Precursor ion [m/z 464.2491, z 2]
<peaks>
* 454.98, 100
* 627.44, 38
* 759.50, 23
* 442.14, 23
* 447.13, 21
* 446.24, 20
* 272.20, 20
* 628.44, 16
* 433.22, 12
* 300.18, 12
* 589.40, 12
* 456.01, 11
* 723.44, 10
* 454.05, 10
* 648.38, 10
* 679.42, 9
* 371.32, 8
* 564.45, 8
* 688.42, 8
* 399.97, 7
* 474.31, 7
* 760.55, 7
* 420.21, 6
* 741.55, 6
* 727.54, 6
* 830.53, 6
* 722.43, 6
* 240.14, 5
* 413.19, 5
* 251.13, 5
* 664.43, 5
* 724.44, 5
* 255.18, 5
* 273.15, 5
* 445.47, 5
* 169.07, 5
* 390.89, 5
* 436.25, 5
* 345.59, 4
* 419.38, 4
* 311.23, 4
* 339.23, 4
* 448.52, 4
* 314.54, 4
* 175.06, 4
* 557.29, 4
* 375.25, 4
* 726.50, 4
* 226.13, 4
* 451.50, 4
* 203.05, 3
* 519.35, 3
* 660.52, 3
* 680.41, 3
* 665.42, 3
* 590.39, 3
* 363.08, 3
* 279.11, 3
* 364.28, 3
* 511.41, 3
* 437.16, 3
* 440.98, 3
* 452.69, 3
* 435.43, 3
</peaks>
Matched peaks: y4 at 474.31; y5 +D at 589.40; y6 +V at 688.42; y7 +A at 759.50; y8 +A at 830.53; b2 +PA at 169.07; b3 +A at 240.14; b4 +V at 339.23; y7-H2O++ at 371.32; b5-H2O at 436.25; a4 at 311.23; p-H2O++ at 454.98; y5 isotope at 590.39; y7 isotope at 760.55
Likeliest peptide: PAAVDEGLR
Reliability: 99%
Lower-ranked matches: none
PTMs: none; Molecular formula: C39H66N12O14; Calculated monoisotopic mass: 926.4821 Da; Precursor error: +1.6 ppm; Explained intensity: 35%; Species: Myxococcus xanthus; Order not fixed by the main ion series: E6-R9

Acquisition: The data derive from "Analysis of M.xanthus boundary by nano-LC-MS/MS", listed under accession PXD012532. Sample origin: Myxococcus xanthus DK 1622. Experimental condition: strain: DK1622; material: colony cells from interaction zone; medium: CTT agar (1.5%); pairing: wild type with wild type (non-boundary); genotype: wild type. Digestion enzyme: trypsin. Note that the data were acquired on LTQ Orbitrap Velos with CID fragmentation. Fragment masses are of low resolution, good to about 0.5 m/z.